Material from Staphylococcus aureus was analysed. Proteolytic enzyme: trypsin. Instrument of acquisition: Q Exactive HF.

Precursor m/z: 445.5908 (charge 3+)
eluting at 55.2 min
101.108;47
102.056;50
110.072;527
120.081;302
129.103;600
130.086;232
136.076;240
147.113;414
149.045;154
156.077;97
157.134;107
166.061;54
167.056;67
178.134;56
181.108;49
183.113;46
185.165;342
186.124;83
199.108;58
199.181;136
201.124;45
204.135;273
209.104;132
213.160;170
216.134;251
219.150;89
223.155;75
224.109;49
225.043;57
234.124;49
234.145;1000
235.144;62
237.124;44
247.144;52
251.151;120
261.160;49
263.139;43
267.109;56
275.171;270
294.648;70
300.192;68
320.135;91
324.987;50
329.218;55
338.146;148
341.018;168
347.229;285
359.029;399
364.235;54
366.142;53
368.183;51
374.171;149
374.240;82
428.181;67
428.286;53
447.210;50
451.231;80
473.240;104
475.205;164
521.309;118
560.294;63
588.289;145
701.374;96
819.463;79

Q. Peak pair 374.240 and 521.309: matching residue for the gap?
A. The two peaks differ by 147.069; this matches phenylalanine (F), residue mass 147.068.

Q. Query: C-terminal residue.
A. K = lysine.

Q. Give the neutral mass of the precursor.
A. Applying (m/z − 1.00728) × 3 yields 1333.751 Da.

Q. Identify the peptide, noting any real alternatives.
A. ILHAEHIFVAGK (firm)

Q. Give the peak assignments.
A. 101.108 -> immonium K, 102.056 -> immonium E, 110.072 -> immonium H, 120.081 -> immonium F, 129.103 -> y1-H2O, 130.086 -> y1-NH3, 147.113 -> y1, 186.124 -> y2-H2O, 199.181 -> a2, 204.135 -> y2, 261.160 -> y5++, 275.171 -> y3, 320.135 -> int. HAE-H2O, 338.146 -> int. HAE, 364.235 -> b3, 374.240 -> y4, 451.231 -> int. LHAE, 475.205 -> int. HAEH, 521.309 -> y5, 701.374 -> b6

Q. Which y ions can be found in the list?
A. y1, y2, y3, y4 and y5.

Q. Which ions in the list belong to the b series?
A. b3 and b6.

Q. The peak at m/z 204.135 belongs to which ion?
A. Ion: y2. m/z: 204.135. Corresponds to the last 2 residues (GK), charge 1+.

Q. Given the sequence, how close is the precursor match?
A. Calculated m/z 445.5908 implies an error of -0.1 ppm.